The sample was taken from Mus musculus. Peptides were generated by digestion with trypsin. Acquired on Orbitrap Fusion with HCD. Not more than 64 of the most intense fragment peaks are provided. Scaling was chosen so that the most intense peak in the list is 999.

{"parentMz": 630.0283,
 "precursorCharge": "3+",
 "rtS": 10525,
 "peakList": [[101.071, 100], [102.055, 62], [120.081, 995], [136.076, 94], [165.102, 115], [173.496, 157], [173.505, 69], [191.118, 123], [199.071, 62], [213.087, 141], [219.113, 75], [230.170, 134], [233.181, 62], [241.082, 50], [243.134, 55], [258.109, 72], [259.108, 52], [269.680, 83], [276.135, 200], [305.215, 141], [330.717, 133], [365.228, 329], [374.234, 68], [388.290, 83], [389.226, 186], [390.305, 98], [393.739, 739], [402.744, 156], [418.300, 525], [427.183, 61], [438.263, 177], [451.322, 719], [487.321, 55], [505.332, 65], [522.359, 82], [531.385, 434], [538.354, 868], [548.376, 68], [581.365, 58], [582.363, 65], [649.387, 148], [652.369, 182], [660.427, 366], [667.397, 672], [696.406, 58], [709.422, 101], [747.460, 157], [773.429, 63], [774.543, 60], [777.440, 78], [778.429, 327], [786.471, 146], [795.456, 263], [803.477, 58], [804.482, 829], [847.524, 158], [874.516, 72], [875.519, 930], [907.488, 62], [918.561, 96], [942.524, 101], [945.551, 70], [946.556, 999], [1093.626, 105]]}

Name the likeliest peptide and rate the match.
(+304.21)-LLSAWMTGWSK(+304.21) (0.95)

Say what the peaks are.
269.68 y2++, 305.22 tag ion, 390.31 a1, 418.30 b1, 451.32 y1, 531.39 b2, 538.35 y2

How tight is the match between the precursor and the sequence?
The m/z calculates to 630.0264, so the error is +3.0 ppm.

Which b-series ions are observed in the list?
b1 and b2.